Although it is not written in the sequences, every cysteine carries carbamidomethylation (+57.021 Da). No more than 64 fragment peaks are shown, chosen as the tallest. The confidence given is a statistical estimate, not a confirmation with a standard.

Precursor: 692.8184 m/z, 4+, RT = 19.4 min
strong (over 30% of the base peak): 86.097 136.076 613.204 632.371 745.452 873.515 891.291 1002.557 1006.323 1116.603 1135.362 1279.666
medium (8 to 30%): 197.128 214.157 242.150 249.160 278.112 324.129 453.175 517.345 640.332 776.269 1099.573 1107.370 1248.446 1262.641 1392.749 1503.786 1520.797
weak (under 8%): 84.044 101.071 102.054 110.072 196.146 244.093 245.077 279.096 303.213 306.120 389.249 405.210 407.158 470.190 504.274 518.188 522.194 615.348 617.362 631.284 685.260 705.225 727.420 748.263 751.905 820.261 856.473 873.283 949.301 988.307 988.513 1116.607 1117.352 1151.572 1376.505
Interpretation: DAHECYDDEIQLYNEQIDTLRK (0.99)
Formula: C117H178N32O44S
Share of listed intensity explained: 90%
Backbone bonds with an ion: 17 of 21
Source protein: Filensin (BFSP1, Q06002)
Residues the ladder does not order: D1-H3, T19-L20, R21-K22
Peak identities: b9 = 1135.36, immonium Y = 136.08, y6 = 745.45, y9 = 1116.60, b8 = 1006.32, y5 = 632.37, y10 = 1279.67, y7 = 873.52, b7 = 891.29, y8 = 1002.56, immonium L/I = 86.10, b5 = 613.20, b4 = 453.18, y4 = 517.35, b3 = 324.13, y12-NH3 = 1503.79, int. IQ-CO = 214.16, y11 = 1392.75, int. IQ = 242.15, int. YN = 278.11, a9 = 1107.37, b6 = 776.27, y12 = 1520.80, y10-NH3 = 1262.64, y9-NH3 = 1099.57, y10 2+ = 640.33, b10 = 1248.45, y6 3+ = 249.16, b9-H2O = 1117.35, y2 = 303.21, int. NE = 244.09, int. DE = 245.08, b8-H2O = 988.31, int. YD = 279.10, immonium E = 102.05, immonium Q = 101.07, immonium E-H2O = 84.04, b11 = 1376.51, int. YNE = 407.16, immonium H = 110.07, b3-H2O = 306.12, int. QLY = 405.21, b7-H2O = 873.28, y5-NH3 = 615.35, y12-H2O 2+ = 751.91

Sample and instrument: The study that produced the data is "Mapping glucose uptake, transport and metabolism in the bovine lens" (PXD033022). Derived from Bos taurus. The study maps glucose uptake, transport and metabolism across regions of ex vivo cultured bovine lenses, using MALDI imaging of stable isotope-labelled glucose metabolites over incubation times. A gel-based proteomics arm detects glucose transporters (GLUTs) in micro-dissected epithelium and fibre cell regions of fresh lenses. The proteins had been digested by trypsin. The mass spectrometer was TripleTOF 5600.